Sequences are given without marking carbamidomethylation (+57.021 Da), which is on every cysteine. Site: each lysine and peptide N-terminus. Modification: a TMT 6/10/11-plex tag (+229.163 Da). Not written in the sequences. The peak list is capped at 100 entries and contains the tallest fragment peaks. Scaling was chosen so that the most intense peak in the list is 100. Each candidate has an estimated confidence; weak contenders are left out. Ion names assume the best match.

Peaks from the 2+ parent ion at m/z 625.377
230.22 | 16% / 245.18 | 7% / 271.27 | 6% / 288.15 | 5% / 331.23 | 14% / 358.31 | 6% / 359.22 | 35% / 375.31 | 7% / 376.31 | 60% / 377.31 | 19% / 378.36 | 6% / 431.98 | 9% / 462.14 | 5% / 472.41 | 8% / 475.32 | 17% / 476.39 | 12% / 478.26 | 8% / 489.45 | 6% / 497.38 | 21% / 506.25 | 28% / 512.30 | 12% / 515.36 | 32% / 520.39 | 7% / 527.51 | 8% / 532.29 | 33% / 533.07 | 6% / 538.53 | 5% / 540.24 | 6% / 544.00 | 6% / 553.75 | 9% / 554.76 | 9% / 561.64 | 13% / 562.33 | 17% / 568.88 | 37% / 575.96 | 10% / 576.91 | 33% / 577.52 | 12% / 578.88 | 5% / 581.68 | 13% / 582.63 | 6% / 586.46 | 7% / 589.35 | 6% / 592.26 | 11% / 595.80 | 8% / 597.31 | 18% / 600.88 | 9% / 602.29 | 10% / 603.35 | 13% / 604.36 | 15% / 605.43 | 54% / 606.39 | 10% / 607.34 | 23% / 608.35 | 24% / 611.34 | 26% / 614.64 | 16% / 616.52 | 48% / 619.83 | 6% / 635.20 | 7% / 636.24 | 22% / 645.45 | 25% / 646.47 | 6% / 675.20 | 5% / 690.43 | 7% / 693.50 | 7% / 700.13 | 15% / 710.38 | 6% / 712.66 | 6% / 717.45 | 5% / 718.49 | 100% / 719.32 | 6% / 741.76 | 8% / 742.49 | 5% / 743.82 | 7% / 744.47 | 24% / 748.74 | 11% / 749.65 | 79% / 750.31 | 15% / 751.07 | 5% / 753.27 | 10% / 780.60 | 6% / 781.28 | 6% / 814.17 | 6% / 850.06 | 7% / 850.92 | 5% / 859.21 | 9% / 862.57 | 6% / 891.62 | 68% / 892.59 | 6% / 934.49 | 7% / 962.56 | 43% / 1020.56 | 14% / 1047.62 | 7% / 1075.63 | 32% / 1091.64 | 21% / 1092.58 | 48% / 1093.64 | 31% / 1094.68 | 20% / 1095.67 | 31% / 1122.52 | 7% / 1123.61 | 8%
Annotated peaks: y2 +LR = 288.15, y4 +PF = 532.29, y5 +L = 645.45, y6 +V = 744.47, y7 +F = 891.62, b1 +E = 359.22, b2 +F = 506.25, b3 +V = 605.43, b4 +L = 718.49, b6 +PF = 962.56, b7 +L = 1075.63, y2-NH3 = 271.27, y4-NH3 = 515.36, a1 = 331.23, a2 = 478.26, a4 = 690.43, a7 = 1047.62, p-H2O++ = 616.52, b3 13C = 606.39, y5 13C = 646.47, b4 13C = 719.32, y7 13C = 892.59
Best candidate: EFVLPFLR - high
Modifications: only the fixed ones | Protein's organism: Homo sapiens

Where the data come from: Organism of origin: Homo sapiens. Enzyme: trypsin. Precursors were fragmented using CID; instrument: Orbitrap Fusion Lumos. The fragment scans are low resolution (about ±0.5 m/z).